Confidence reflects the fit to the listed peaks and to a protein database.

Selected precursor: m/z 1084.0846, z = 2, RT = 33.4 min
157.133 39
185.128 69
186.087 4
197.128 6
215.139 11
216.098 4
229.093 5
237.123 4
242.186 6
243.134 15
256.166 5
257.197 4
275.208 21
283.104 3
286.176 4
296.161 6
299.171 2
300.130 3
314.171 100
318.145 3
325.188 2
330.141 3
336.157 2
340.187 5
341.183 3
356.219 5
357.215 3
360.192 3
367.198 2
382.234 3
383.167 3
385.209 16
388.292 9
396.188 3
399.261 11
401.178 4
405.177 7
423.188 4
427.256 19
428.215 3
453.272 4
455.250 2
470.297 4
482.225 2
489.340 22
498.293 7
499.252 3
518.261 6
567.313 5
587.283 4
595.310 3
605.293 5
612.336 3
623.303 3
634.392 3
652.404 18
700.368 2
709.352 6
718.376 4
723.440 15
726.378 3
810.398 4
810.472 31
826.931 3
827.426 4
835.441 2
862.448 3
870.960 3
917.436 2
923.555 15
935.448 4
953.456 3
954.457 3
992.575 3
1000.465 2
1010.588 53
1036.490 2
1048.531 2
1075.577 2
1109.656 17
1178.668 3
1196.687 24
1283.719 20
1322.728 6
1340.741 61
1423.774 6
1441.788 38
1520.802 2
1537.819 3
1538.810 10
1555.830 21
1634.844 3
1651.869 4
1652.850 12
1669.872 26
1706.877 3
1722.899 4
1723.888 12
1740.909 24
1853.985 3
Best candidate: ALEIANNTGSSVSLSAYTIKK
How sure: high
Modifications: none | Theoretical neutral mass: 2166.1532 Da | Share of listed intensity explained: 87% | Bond coverage: 18 of 20 | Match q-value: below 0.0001 | Order not fixed by the main ion series: A1-L2
Ions assigned: 157.133 a2 | 185.128 b2 | 186.087 internal AN | 197.128 internal TI-H2O | 215.139 internal TI | 216.098 internal NT | 229.093 internal NN | 242.186 internal IK | 243.134 internal LE | 257.197 y2-H2O | 275.208 y2 | 286.176 a3 | 296.161 b3-H2O | 299.171 internal IAN | 300.130 internal ANN | 314.171 b3 | 318.145 internal AYT-H2O | 330.141 internal NNT | 336.157 internal AYT | 356.219 internal LEI | 388.292 y3 | 399.261 a4 | 401.178 internal ANNT | 423.188 internal SAYT | 427.256 b4 | 428.215 internal EIAN | 470.297 a5 | 489.340 y4 | 498.293 b5 | 595.310 b6-NH3 | 612.336 b6 | 634.392 y5-H2O | 652.404 y5 | 709.352 b7-NH3 | 723.440 y6 | 726.378 b7 | 810.398 b8-NH3 | 810.472 y7 | 826.931 y16-NH3^2 | 827.426 b8 | 835.441 y16^2 | 862.448 y17-NH3^2 | 870.960 y17^2 | 923.555 y8 | 954.457 b10-NH3 | 992.575 y9-H2O | 1010.588 y9 | 1075.577 precursor-NH3^2 | 1109.656 y10 | 1178.668 y11-H2O | 1196.687 y11 | 1283.719 y12 | 1322.728 y13-H2O | 1340.741 y13 | 1423.774 y14-H2O | 1441.788 y14 | 1537.819 y15-H2O | 1538.810 y15-NH3 | 1555.830 y15 | 1651.869 y16-H2O | 1652.850 y16-NH3 | 1669.872 y16 | 1722.899 y17-H2O | 1723.888 y17-NH3 | 1740.909 y17 | 1853.985 y18

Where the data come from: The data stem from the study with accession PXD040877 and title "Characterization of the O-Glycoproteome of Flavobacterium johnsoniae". Biological source: Flavobacterium johnsoniae UW101. Recorded for this sample: strain: UW101; extract: SDS-PAGE gel bands, trypsin digest. Proteolytic enzyme: trypsin. Run on Orbitrap Fusion Lumos.